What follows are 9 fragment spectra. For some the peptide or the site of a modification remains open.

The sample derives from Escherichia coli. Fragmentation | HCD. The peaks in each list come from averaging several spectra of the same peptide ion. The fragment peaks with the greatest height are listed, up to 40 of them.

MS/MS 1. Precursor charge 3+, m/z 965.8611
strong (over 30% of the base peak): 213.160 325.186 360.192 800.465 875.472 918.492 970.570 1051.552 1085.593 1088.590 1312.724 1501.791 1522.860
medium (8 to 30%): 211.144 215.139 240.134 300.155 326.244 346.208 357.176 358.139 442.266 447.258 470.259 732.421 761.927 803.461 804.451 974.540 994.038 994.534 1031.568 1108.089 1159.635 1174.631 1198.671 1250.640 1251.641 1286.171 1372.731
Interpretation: TPHIQNLAVGGVAN[Deamidated]PINLDGLGVLNLER
Estimated probability: 0.90
Species: Escherichia coli
What each peak is: 325.186: int. PIN; 357.176: int. NLE; 470.259: int. LNLE; 761.927: y14++; 800.465: y7; 804.451: b7; 875.472: b8; 970.570: y9; 974.540: b9; 1031.568: b10; 1085.593: y10; 1088.590: b11; 1174.631: b24-NH3++; 1198.671: y11; 1312.724: y12; 1522.860: y14

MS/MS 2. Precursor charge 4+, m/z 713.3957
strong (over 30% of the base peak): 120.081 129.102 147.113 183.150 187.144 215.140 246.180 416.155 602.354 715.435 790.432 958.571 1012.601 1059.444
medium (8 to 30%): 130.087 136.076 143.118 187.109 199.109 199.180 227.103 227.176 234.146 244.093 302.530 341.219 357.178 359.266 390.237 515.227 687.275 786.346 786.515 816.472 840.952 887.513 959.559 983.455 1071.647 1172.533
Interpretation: TISSIGGLGTTHFAPIVN[Deamidated]APEVAILGVSK
Estimated probability: 0.90
Species: Escherichia coli
What each peak is: 120.081: Imm-F; 129.102: y1-H2O; 130.087: y1-NH3; 147.113: y1; 187.109: y4-NH3++; 187.144: a2; 215.140: b2; 234.146: y2; 341.219: int. IGGL; 390.237: y4; 786.515: y8; 1012.601: y10

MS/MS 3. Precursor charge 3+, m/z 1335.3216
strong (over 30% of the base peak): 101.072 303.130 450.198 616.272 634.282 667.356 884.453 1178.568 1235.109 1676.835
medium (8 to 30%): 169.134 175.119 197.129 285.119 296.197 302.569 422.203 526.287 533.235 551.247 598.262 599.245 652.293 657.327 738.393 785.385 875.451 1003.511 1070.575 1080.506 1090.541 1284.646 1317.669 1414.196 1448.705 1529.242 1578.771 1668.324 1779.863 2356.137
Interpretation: SSQFTTPVVTEMQVIPVAGHDSMLMNLSGAHAPFFTR
Estimated probability: 0.99
Species: Escherichia coli
What each peak is: 101.072: Imm-Q; 169.134: int. PV-CO; 175.119: y1; 197.129: int. PV; 285.119: b3-H2O; 296.197: int. PVV; 303.130: b3; 422.203: a4; 450.198: b4; 526.287: int. PVVTE; 533.235: b5-H2O; 551.247: b5; 634.282: b6-H2O; 652.293: b6; 657.327: int. PVVTEM; 667.356: y5; 738.393: y6; 875.451: y7; 1003.511: y9; 1080.506: y20++; 1090.541: y10; 1178.568: y22++; 1235.109: y23++; 1284.646: y24++; 1317.669: y12; 1414.196: y26++; 1448.705: y13; 1529.242: y28++; 1578.771: y29++; 1668.324: y31-NH3++; 1676.835: y31++; 1779.863: y16; 2356.137: y22

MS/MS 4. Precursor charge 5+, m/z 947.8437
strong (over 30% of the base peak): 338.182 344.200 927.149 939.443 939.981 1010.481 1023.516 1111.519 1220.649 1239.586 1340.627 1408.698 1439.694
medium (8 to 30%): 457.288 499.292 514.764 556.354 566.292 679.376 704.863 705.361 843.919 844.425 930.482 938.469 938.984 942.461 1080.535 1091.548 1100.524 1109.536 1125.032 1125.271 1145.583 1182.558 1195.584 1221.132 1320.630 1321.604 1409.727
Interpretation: THVVELPDHMLDGLETGASVAHN[Deamidated]GC[Carbamidomethyl]C[Carbamidomethyl]LTVTEINGNHVSFDLM[Oxidation]K
Estimated probability: 0.40
Also possible: THVVELPDHMLDGLETGASVAHNGC[Carbamidomethyl]C[Carbamidomethyl]LTVTEIN[Deamidated]GNHVSFDLM[Oxidation]K, 0.10; another sequence or form, 0.50
Same sequence; the site is what is uncertain.
What each peak is (top candidate): 338.182: b3; 514.764: b9++; 566.292: b5; 679.376: b6; 843.919: b15++; 844.425: b15++ iso1; 1321.604: b25++

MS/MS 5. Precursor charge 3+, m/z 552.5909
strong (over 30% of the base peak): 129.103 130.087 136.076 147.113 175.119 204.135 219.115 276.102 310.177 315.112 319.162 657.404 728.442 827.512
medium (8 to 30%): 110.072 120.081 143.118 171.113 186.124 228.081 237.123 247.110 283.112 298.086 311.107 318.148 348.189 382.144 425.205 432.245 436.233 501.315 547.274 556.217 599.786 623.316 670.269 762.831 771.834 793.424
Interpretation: TVAAM[Oxidation]SDFAAGAN[Deamidated]IDGK
Estimated probability: 0.90
Species: Escherichia coli
What each peak is: 120.081: Imm-F; 129.103: y1-H2O; 130.087: y1-NH3; 147.113: y1; 186.124: y2-H2O; 204.135: y2; 319.162: y3; 432.245: y4; 547.274: y5

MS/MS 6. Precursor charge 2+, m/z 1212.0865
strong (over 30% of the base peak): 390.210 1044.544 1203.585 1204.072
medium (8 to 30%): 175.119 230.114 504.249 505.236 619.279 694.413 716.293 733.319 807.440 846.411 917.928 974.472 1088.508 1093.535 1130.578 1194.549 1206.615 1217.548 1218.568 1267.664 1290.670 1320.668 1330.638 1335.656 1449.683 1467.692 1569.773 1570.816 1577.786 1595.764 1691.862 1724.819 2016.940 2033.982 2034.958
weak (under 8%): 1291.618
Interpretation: TQTQLQQQHLENQINNN[Deamidated]SQR
Estimated probability: 0.95
Species: Escherichia coli
What each peak is: 175.119: y1; 230.114: b2; 390.210: y3; 505.236: y4; 619.279: y5; 716.293: y6-NH3; 733.319: y6; 846.411: y7; 917.928: y15-NH3++; 974.472: y8; 1088.508: y9; 1093.535: b9; 1203.585: precursor-NH3++; 1204.072: precursor-NH3++ iso1; 1206.615: b10; 1217.548: y10; 1218.568: y10 iso1; 1330.638: y11; 1335.656: b11; 1449.683: b12; 1467.692: y12; 1577.786: b13; 1595.764: y13; 2016.940: b17-NH3; 2033.982: b17; 2034.958: b17 iso1

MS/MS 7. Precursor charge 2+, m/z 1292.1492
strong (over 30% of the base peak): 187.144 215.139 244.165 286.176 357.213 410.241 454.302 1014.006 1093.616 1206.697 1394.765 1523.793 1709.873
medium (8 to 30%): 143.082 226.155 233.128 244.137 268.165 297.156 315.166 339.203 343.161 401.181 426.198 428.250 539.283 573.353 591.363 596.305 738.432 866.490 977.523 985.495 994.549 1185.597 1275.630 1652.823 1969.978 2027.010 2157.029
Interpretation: TIAAAEGPYGEEGMIVQQFHPLPK
Estimated probability: 0.99
What each peak is: 143.082: int. AA; 187.144: a2; 215.139: b2; 226.155: y2-H2O; 244.165: y2; 268.165: b3-H2O; 286.176: b3; 339.203: b4-H2O; 343.161: int. AAAE; 357.213: b4; 410.241: b5-H2O; 428.250: b5; 454.302: y4; 539.283: b6-H2O; 591.363: y5; 596.305: b7-H2O; 738.432: y6; 866.490: y7; 977.523: y8-NH3; 985.495: y17++; 994.549: y8; 1014.006: y18++; 1093.616: y9; 1206.697: y10; 1394.765: y12; 1523.793: y13; 1709.873: y15; 1969.978: y17; 2027.010: y18

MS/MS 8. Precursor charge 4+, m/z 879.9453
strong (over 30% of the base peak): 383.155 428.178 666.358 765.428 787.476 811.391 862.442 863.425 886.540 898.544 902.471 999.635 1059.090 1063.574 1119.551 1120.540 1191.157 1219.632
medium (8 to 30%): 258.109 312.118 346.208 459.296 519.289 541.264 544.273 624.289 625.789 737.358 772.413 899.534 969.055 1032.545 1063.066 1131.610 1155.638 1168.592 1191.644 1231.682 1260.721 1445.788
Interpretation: TEITANSADIN[Deamidated]LEDLITQEDVVVTLSHQGYVK
Estimated probability: 0.30
Also possible: TEITAN[Deamidated]SADINLEDLITQEDVVVTLSHQGYVK, 0.30; another sequence or form, 0.40
Same sequence; the site is what is uncertain.
What each peak is (top candidate): 1032.545: y9; 1063.574: y19-H2O++; 1131.610: y10

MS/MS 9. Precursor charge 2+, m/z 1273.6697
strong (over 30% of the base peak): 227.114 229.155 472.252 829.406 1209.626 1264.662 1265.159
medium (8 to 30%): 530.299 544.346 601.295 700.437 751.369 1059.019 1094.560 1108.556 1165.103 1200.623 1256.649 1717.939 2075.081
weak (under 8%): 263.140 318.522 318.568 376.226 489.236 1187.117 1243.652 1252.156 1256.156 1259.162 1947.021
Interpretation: SRLDEIDRVSGQTQFNGVNVLAK
Estimated probability: 0.90
Species: Escherichia coli
What each peak is: 227.114: b2-NH3; 472.252: b4; 544.346: y5; 601.295: b5; 700.437: y7; 829.406: b7; 1059.019: b19++; 1108.556: b20++; 1165.103: b21++; 1200.623: b22++; 1264.662: precursor-H2O++; 1265.159: precursor-NH3++; 1717.939: y16; 2075.081: y19